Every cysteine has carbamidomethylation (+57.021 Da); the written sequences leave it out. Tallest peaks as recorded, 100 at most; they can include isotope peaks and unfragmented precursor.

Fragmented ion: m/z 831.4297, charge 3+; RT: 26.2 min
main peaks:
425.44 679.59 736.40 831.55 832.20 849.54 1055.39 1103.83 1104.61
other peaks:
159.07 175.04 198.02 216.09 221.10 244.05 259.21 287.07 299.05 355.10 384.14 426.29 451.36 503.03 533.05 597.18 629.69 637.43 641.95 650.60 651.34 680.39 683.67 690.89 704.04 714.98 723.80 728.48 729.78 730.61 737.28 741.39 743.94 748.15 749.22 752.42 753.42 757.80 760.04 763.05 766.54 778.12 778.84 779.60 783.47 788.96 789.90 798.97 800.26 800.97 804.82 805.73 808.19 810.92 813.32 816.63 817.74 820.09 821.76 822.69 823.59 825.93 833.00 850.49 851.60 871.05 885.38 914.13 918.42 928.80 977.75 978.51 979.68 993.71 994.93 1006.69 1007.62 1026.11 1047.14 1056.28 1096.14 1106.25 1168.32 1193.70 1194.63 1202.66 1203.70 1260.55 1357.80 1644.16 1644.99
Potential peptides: {"ASGAPPGGQQRQ(+0.98)GPPQKPPGPAGPTR": 0.70, "ASGAPPGGQQRQGPPQ(+0.98)KPPGPAGPTR": 0.15, "ASGAPPGGQQ(+0.98)RQGPPQKPPGPAGPTR": 0.05}
Measured neutral mass: 2491.267 Da
Matched peaks (best match):
mz,ion
849.54,y9
425.44,y9++
650.60,y13++
821.76,y16++
1055.39,y21++
704.04,y21+++
1103.83,y22++
736.40,y22+++
216.09,b3
287.07,b4
1007.62,b11
1193.70,b13
198.02,b3-H2O
850.49,y9 M+1
1194.63,b13 M+1

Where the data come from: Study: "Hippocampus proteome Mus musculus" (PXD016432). Derived from Mus musculus. Proteins were digested with trypsin. Instrument: Orbitrap Fusion ETD (fragmentation by HCD). Fragment m/z values are accurate only to about 0.5.